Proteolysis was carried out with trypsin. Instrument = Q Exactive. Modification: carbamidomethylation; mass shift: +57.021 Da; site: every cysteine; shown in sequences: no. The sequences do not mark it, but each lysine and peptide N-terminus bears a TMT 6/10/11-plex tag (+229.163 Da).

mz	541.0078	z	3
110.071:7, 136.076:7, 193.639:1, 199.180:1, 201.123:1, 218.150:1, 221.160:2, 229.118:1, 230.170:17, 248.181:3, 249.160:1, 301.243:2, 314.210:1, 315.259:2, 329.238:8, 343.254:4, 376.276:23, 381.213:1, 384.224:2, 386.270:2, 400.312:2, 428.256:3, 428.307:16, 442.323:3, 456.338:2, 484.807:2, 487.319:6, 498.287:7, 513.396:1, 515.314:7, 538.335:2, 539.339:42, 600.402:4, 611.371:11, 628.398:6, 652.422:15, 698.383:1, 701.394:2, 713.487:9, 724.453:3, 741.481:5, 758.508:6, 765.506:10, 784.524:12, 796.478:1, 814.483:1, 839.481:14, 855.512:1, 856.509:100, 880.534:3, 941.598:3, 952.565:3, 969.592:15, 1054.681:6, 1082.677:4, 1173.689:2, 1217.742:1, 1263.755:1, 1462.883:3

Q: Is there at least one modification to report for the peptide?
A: No modification to report.

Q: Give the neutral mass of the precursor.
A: That works out to 1620.002 Da: (m/z − 1.00728) × 3.

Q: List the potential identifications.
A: RELLDLLYK
Confidence: high, 99%
Next best: none found

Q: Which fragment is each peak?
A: 136.076 Imm-Y, 193.639 b1^2, 201.123 internal LD-CO, 229.118 internal LD, 230.170 whole tag, 376.276 y1, 386.270 b1, 487.319 a2, 498.287 b2-NH3, 515.314 b2, 539.339 y2, 600.402 a3, 611.371 b3-NH3, 628.398 b3, 652.422 y3, 713.487 a4, 724.453 b4-NH3, 741.481 b4, 765.506 y4, 839.481 b5-NH3, 856.509 b5, 880.534 y5, 941.598 a6, 952.565 b6-NH3, 969.592 b6, 1054.681 a7, 1082.677 b7, 1217.742 y8-H2O

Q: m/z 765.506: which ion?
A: The ion observed at m/z 765.506 is y4. It represents the last 4 residues (LLYK), charge 1+.